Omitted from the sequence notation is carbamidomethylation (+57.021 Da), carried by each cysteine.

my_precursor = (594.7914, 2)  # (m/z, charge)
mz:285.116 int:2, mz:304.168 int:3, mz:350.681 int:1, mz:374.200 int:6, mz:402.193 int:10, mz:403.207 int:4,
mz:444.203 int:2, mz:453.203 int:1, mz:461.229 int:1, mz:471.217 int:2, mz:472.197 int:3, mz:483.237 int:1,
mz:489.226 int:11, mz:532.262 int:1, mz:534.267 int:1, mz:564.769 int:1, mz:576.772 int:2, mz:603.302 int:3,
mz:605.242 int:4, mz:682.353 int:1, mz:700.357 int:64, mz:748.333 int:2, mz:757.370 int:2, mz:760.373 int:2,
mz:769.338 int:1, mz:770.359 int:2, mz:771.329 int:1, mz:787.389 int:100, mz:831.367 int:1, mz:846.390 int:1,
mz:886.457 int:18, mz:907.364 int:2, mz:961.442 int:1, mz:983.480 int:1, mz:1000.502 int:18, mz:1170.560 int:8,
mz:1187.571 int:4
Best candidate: STNVSPAEVER [99%]
Modifications: none; Chemical formula: C48H81N15O20; Theoretical neutral mass: 1187.5782 Da; Error: -8.4 ppm; Share of listed intensity explained: 85%; Bond coverage: 6 of 10; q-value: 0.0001
Identified fragments: b3-H2O 285.12, y6 2+ 350.68, a4 374.20, b4 402.19, a5 461.23, b5-H2O 471.22, b5-NH3 472.20, b5 489.23, y4 532.26, y5 603.30, y6-H2O 682.35, y6 700.36, b8-NH3 769.34, y7-NH3 770.36, y7 787.39, y8 886.46, y9-NH3 983.48, y9 1000.50

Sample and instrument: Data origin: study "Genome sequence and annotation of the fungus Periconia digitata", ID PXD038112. The specimen is from Periconia digitata. Sample details: strain: Y3 (CNCM I-4278); material: mycelium. enzyme=trypsin. The instrument was timsTOF Pro.